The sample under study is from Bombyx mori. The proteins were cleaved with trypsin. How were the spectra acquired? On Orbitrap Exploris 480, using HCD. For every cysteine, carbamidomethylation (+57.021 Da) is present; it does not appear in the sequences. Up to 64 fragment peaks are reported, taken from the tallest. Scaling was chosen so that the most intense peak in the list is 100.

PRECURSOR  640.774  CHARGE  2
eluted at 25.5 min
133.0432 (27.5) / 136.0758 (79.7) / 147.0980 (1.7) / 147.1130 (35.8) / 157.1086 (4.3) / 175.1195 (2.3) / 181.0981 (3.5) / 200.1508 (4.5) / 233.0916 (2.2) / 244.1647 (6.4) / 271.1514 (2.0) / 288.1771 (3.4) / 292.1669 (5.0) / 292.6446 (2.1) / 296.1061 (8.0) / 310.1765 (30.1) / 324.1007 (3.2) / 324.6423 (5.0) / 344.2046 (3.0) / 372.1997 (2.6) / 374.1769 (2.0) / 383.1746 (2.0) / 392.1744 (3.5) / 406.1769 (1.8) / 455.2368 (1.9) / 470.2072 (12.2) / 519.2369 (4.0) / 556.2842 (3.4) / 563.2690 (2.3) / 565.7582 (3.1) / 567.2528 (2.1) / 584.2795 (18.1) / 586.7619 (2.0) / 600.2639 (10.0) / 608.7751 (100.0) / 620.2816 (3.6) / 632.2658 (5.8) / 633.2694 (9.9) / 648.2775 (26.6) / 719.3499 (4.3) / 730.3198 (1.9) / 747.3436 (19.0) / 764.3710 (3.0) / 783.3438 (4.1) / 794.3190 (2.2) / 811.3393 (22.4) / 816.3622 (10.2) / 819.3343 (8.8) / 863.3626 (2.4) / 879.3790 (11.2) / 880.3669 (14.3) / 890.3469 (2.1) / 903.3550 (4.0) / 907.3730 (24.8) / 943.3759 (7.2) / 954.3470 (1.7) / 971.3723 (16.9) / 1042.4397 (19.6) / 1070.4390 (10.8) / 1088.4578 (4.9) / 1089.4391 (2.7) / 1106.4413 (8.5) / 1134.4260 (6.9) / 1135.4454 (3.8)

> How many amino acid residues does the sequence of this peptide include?
The peptide is 9 residues long.

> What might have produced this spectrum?
RNTM[Oxidation]EYCYK (0.99)

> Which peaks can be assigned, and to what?
608.7751 is precursor-CH4SO^2+, 136.0758 is Y immonium, 147.1130 is y(1), 310.1765 is y(2), 133.0432 is C(cam) immonium, 648.2775 is b(5), 907.3730 is b(7)-CH4SO, 811.3393 is b(6), 747.3436 is b(6)-CH4SO, 584.2795 is b(5)-CH4SO, 971.3723 is b(7), 470.2072 is y(3), 1070.4390 is b(8)-CH4SO, 633.2694 is y(4), 1106.4413 is a(8), 296.1061 is int. YC-CO, 943.3759 is a(7), 1134.4260 is b(8), 632.2658 is precursor-NH3^2+, 292.1669 is y(2)-H2O, 324.6423 is b(5)^2+, 783.3438 is a(6), 519.2369 is b(4), 620.2816 is a(5), 324.1007 is int. YC, 344.2046 is a(3), 372.1997 is b(3), 794.3190 is b(6)-NH3, 271.1514 is b(2), 455.2368 is b(4)-CH4SO, 406.1769 is b(6)^2+, 954.3470 is b(7)-NH3

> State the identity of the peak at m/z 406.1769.
The annotation at m/z 406.1769 is b(6)^2+, which stands for the first 6 residues (RNTMEY), charge 2+.

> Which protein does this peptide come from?
Low molecular mass lipoprotein PBMHPC-21 (P09337), residues 78 to 86 (shared; other genes: 7).

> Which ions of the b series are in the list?
b2, b3, b4, b5, b6, b7 and b8.

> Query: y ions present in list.
y1, y2, y3 and y4.